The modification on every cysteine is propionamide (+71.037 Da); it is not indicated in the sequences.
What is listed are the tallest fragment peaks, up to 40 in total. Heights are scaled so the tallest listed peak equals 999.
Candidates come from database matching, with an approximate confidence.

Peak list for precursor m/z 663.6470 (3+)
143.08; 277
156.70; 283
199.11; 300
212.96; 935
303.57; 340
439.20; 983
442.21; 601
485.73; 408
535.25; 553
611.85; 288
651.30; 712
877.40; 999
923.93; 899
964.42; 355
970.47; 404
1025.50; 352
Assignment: AAPTRPTSQDSPESSSAGSR
Confidence: tentative
Next best: none
Measured neutral mass: 1987.919 Da
What each peak is: 651.30 (y7); 877.40 (y9 +PE); 439.20 (y9++); 964.42 (y10 +S); 923.93 (y18++); 143.08 (b2 +AA); 1025.50 (b10); 199.11 (internal PT)

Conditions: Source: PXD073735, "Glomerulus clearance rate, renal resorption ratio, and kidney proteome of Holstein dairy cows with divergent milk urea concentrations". Sample source (organism): Bos taurus. Sample details: strain: German Holstein; material: kidney cortex and medulla; medium: total mixed ration, 15% crude protein. Digested with trypsin. Mass spectrometer used: Q Exactive HF.